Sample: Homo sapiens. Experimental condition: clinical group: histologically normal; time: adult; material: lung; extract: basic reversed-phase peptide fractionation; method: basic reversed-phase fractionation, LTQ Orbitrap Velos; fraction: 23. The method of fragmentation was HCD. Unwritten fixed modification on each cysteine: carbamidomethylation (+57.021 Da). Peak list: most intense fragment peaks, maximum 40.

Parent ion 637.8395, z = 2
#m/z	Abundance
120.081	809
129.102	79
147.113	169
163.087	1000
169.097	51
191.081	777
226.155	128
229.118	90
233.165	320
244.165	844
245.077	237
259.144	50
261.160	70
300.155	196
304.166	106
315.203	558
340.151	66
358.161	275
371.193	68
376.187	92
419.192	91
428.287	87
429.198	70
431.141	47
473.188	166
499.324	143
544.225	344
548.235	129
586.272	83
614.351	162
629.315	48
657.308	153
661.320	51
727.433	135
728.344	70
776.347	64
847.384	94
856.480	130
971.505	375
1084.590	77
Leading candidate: [Carbamyl]-FIDELDAIAPK
Confidence: 0.99
Modified residues: carbamylation on the N-terminus | Formula: C58H91N13O19 | Neutral mass: 1273.664 Da | Residues whose order the peaks leave open: none
Assignments:
mz,ion
163.087,a1
244.165,y2
120.081,Imm-F
191.081,b1
315.203,y3
971.505,y9
358.161,internal-IDE
245.077,internal-DE
300.155,internal-LDA
147.113,y1
473.188,internal-DELD
614.351,y6
499.324,y5
727.433,y7
856.480,y8
548.235,b4
226.155,y2-H2O
304.166,b2
847.384,b7
419.192,b3
229.118,internal-ID
428.287,y4
129.102,y1-H2O
1084.590,y10
429.198,internal-ELDA
371.193,internal-DAIA
340.151,internal-IDE-H2O
776.347,b6
661.320,b5
169.097,internal-AP